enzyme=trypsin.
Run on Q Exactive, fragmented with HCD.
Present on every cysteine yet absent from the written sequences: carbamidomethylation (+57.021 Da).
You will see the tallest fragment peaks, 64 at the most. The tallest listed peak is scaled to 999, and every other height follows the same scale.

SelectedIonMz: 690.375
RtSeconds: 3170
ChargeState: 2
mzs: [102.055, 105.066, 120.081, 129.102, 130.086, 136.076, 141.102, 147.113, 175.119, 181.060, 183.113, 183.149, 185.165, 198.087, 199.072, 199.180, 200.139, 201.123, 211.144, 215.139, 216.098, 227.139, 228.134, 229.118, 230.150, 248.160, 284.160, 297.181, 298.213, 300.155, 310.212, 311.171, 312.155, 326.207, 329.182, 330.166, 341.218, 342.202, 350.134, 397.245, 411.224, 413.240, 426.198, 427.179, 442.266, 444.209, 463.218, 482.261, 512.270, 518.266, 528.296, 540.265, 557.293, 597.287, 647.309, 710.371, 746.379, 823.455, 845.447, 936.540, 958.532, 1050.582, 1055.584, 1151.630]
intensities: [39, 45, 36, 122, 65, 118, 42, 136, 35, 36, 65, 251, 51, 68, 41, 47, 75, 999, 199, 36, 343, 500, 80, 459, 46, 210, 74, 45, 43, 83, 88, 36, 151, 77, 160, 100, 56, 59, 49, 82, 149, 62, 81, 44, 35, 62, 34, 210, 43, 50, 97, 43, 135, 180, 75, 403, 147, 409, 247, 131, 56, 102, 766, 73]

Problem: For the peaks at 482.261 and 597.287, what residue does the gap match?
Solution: Taking the difference yields 115.026, in agreement with aspartate (D), residue mass 115.027.

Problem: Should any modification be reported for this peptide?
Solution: The answer is no.

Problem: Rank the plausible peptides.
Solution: {"DLTNLIIDAYTK": 0.99}

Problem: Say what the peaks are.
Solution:
y1-18	129.102
y1-17	130.086
immonium Y	136.076
y1	147.113
int(TN-18)	198.087
int(NL-28)	200.139
a2	201.123
int(LT)	215.139
int(TN)	216.098
int(NL)	228.134
b2	229.118
y2-18	230.150
y2	248.160
int(IDA)	300.155
int(LTN-18)	311.171
b3-18	312.155
int(LTN)	329.182
b3	330.166
int(NLI)	341.218
int(IID)	342.202
int(DAY)	350.134
y3	411.224
int(IIDA)	413.240
b4-18	426.198
b4-17	427.179
int(LTNL)	442.266
b4	444.209
int(IDAY)	463.218
y4	482.261
b5-17	540.265
b5	557.293
y5	597.287
y6	710.371
y7	823.455
y8	936.540
y9	1050.582
y10	1151.630

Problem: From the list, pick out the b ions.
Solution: b2, b3, b4 and b5.

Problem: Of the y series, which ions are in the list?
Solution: y1, y2, y3, y4, y5, y6, y7, y8, y9 and y10.

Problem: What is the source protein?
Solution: Uncharacterized protein (Cst_c25110, L7VV50, Thermoclostridium stercorarium), residues 84 to 95.

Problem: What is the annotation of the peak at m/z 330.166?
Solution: It is b3 at m/z 330.166: the first 3 residues (DLT), charge 1+.